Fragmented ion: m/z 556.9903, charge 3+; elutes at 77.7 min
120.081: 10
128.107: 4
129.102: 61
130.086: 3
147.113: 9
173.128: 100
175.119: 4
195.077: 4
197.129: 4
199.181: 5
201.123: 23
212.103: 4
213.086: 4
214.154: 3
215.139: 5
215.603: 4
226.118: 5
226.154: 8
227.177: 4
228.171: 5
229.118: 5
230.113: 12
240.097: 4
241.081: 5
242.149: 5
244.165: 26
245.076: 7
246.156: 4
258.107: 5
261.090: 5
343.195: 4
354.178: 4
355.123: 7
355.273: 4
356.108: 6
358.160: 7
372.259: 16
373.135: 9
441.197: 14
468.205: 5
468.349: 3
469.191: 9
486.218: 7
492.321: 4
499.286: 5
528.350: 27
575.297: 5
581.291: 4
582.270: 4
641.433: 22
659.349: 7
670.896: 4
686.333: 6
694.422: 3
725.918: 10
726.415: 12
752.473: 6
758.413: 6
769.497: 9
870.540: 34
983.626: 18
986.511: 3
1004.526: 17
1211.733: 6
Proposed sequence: SLQEDIITQLGVKPK - firm
PTMs: none; Molecular formula: C74H129N19O24; Bond coverage: 11 of 14; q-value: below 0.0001; Source protein: NH(3)-dependent NAD(+) synthetase (nadE, Q8CWY4); Neutral mass: 1667.949 Da; Order taken from the database: S1-L2, D5-I6, G11-V12
Matched peaks: a2 = 173.13, y1-H2O = 129.10, y8 = 870.54, y5 = 528.35, y2 = 244.17, b2 = 201.12, y6 = 641.43, y9 = 983.63, y3 = 372.26, b4-NH3 = 441.20, int. TQ = 230.11, y13-NH3^2+ = 726.42, y13-H2O^2+ = 725.92, int. QED = 373.14, y1 = 147.11, y7 = 769.50, y2-H2O = 226.15, int. ED = 245.08, int. EDI = 358.16, int. LQED = 486.22, int. QED-H2O = 355.12, y11 = 1211.73, b6 = 686.33, int. QE = 258.11, int. DI = 229.12, int. LQ = 242.15, int. II-CO = 199.18, int. IT = 215.14, int. VK = 228.17, int. TQ-H2O = 212.10, int. QE-H2O = 240.10, int. IT-H2O = 197.13, int. II = 227.18, int. ITQ = 343.20, y9^2+ = 492.32, y12^2+ = 670.90, int. LQ-CO = 214.15, y1-NH3 = 130.09

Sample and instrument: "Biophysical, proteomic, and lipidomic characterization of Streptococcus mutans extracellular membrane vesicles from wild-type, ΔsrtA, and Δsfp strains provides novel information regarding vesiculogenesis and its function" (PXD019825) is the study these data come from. The sample under study is from Streptococcus mutans serotype C. Sample details: material: cytoplasmic membrane; medium: Terleckyj defined medium; genotype: srtA deletion. Enzyme used for proteolysis: trypsin. Which instrument? Q Exactive HF.